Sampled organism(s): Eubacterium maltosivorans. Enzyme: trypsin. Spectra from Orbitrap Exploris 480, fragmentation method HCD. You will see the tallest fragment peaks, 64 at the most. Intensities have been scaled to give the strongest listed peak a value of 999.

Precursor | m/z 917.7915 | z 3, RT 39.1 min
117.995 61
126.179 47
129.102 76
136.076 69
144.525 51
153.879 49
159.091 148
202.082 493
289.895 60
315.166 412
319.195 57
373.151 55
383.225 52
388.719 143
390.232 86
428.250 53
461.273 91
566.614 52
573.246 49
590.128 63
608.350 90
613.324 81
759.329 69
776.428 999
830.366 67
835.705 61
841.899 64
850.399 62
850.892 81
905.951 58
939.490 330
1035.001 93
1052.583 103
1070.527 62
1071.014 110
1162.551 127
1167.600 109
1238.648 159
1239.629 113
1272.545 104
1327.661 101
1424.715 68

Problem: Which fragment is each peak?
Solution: y3 319.195, y4 390.232, y5 461.273, y6 608.350, y8 776.428, y8^2 388.719, y9 939.490, y10 1052.583, y11 1167.600, y12 1238.648, y13 1424.715, y15^2 841.899, y16^2 905.951, y22^2 1162.551, b2 202.082, b3 315.166, b4 428.250, b6 613.324, b13 1327.661, b16^2 850.399, y1-H2O 129.102, internal-WAD 373.151, imm(Y) 136.076, imm(W) 159.091

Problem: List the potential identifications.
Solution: SNLLNAAAGEKEEWADLYPAFAATAK
Confidence: high